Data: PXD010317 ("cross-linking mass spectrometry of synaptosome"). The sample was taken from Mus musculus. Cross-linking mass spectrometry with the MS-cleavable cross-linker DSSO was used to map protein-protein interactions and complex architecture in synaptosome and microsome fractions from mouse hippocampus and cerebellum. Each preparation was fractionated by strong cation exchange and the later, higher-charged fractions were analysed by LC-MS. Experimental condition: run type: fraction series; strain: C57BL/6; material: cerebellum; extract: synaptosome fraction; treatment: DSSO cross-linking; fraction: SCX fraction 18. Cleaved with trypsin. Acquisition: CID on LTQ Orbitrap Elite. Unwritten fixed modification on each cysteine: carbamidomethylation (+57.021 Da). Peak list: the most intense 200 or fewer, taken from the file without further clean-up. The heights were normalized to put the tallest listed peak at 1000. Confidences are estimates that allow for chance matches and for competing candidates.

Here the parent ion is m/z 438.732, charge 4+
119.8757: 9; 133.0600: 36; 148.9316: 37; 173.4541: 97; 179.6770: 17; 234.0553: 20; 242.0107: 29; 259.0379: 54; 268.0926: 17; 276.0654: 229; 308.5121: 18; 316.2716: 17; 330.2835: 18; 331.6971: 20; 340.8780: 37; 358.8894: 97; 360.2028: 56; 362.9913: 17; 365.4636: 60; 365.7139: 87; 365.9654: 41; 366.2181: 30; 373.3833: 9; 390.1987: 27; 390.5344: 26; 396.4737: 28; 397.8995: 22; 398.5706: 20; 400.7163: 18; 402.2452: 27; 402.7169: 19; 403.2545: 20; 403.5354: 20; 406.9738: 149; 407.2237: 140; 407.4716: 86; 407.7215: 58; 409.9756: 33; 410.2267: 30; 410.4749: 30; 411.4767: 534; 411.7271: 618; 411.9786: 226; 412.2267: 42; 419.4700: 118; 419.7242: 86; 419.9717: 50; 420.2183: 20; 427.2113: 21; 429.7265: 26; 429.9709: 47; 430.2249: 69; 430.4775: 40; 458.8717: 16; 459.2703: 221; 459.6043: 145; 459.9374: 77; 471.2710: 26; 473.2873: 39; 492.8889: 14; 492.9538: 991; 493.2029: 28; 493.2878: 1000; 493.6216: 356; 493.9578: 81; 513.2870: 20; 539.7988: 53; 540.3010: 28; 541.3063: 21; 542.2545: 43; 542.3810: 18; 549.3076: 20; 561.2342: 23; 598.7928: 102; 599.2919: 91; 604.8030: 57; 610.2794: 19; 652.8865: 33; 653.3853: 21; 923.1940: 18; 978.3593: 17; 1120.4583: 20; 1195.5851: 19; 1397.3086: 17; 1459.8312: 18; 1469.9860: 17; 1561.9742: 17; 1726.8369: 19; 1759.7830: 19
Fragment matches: 402.2452: y3 +VQR; 473.2873: y4 +A; 471.2710: y8^2+; 539.7988: y9^2+ +H; 360.2028: y9^3+; 397.8995: y10^3+ +L; 652.8865: y11^2+ +L; 459.2703: y12^3+ +A; 492.9538: y13^3+ +T; 409.9756: y14^4+ +C; 276.0654: b2 +DC; 561.2342: b5 +TAL; 604.8030: b10^2+; 403.5354: b10^3+; 427.2113: b11^3+ +A; 1459.8312: y13-NH3; 410.2267: y14^4+ isotope; 410.4749: y14^4+ 2nd isotope; 459.6043: y12^3+ isotope; 459.9374: y12^3+ 2nd isotope; 493.2878: y13^3+ isotope; 493.6216: y13^3+ 2nd isotope; 493.9578: y13^3+ 3rd isotope; 540.3010: y9^2+ isotope; 653.3853: y11^2+ isotope
Candidate peptides:
1. DCTALLHLFHAAVQR, probability 99%
PTMs: only the fixed ones | Calculated monoisotopic mass: 1750.8937 Da | Matched intensity: 49% | Bonds covered: 10 of 14 | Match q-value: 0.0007 | Taxon: Mus musculus